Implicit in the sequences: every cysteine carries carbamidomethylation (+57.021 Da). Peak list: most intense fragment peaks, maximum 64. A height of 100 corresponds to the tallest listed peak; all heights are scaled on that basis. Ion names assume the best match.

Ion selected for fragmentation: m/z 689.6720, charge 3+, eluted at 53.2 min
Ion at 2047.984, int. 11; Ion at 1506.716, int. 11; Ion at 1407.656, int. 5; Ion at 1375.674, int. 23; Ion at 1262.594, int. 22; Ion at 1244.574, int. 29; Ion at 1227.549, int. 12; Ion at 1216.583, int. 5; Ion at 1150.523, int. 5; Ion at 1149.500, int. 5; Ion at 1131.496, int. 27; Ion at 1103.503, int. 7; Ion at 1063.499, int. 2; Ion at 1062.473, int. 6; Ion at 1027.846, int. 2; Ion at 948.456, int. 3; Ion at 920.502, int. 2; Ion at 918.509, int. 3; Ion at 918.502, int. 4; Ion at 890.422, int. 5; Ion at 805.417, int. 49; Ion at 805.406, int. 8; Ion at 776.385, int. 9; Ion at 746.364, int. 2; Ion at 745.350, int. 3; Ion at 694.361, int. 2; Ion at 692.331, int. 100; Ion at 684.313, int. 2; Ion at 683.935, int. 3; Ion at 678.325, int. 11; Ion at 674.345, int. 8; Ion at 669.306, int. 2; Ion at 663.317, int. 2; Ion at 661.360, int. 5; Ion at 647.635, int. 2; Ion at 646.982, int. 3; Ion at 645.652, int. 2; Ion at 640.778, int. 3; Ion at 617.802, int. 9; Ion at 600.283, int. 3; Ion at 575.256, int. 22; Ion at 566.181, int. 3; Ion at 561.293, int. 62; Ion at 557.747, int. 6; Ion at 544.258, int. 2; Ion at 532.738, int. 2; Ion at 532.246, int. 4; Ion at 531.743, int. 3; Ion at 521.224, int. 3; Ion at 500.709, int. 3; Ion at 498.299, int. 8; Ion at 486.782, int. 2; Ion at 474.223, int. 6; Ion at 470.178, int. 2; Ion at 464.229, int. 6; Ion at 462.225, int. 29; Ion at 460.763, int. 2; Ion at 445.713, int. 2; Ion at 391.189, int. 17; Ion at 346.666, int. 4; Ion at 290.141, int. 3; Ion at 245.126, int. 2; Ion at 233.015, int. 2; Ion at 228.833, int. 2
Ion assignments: 290.141 [y2]; 346.666 [y6^2+]; 391.189 [y3]; 445.713 [b7^2+]; 462.225 [y4]; 474.223 [b8^2+]; 498.299 [b4]; 531.743 [b9^2+]; 532.246 [b9^2+ iso1]; 544.258 [y5-17]; 561.293 [y5]; 575.256 [b10^2+]; 661.360 [b5]; 692.331 [y6]; 745.350 [b13-17^2+]; 776.385 [b6]; 805.417 [y7]; 890.422 [b7]; 918.509 [y8]; 1062.473 [b9]; 1131.496 [b10-18]; 1149.500 [b10]; 1244.574 [b11-18]; 1262.594 [b11]; 1375.674 [b12]; 1506.716 [b13]
Likeliest peptide: VREIYDNGDSLIMVATDR
Probability correct: 99%
Explained intensity: 75%
Bonds covered: 13 of 17
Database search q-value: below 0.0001
Measured neutral mass: 2065.994 Da

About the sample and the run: Proteolysis was carried out with trypsin.